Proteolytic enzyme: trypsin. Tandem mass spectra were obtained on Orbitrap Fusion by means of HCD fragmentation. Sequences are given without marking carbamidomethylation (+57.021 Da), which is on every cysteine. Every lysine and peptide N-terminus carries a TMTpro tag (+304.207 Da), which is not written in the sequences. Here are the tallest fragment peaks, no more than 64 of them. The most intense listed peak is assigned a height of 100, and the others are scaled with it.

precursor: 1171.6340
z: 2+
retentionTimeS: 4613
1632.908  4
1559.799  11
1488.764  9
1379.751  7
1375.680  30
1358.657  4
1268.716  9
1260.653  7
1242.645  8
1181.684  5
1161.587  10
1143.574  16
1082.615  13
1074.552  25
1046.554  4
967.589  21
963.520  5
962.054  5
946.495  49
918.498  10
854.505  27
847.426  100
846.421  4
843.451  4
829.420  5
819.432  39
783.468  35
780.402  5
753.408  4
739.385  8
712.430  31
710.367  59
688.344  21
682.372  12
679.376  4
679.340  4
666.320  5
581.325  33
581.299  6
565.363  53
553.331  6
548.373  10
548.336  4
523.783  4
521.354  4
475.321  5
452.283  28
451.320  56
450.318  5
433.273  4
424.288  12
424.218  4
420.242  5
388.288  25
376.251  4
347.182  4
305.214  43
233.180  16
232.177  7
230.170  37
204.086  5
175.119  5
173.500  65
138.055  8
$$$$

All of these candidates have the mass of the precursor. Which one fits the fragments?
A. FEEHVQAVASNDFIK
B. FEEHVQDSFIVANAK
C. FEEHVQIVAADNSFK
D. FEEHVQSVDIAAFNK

D. b and y ions matched: 9 for A, 9 for B, 11 for C and 24 for D.

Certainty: 99%
Peak assignments:
ion	m/z
intact tag	305.21
a1	424.29
y1	451.32
b1	452.28
y2-NH3	548.34
a2	553.33
y2	565.36
b7(2+)	581.30
b2	581.33
b9-H2O(2+)	679.34
a3	682.37
b9(2+)	688.34
b3	710.37
y3	712.43
b11(2+)	780.40
y4	783.47
a4	819.43
b4-H2O	829.42
b4	847.43
y5	854.51
a5	918.50
b5	946.50
y6	967.59
a6	1046.55
b6	1074.55
y7	1082.62
b7-H2O	1143.57
b7	1161.59
y8	1181.68
b8-H2O	1242.65
b8	1260.65
y9	1268.72
b9-NH3	1358.66
b9	1375.68
y10-NH3	1379.75
b10	1488.76
b11	1559.80
y12	1632.91